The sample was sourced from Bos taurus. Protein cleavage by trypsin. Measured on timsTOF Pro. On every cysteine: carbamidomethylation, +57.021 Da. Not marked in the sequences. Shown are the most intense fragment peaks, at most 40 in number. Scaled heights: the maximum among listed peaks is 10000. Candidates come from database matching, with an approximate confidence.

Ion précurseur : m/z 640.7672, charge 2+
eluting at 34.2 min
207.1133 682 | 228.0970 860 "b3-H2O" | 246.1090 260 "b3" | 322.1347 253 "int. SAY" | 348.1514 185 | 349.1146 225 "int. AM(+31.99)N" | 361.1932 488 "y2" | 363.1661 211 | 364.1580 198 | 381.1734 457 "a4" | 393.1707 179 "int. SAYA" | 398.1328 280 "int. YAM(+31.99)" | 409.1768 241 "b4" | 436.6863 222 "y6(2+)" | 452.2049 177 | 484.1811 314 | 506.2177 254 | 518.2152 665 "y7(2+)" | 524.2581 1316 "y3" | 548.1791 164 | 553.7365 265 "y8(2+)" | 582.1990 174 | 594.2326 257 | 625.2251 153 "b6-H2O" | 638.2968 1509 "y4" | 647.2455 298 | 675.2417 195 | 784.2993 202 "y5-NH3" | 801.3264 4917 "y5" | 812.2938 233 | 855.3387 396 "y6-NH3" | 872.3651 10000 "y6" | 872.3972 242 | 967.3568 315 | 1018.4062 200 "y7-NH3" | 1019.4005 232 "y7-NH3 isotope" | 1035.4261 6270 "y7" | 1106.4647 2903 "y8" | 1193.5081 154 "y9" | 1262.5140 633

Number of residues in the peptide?
It has 10 residues.

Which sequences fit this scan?
#1 SSAYAM(+31.99)NYWR [probable, 90%]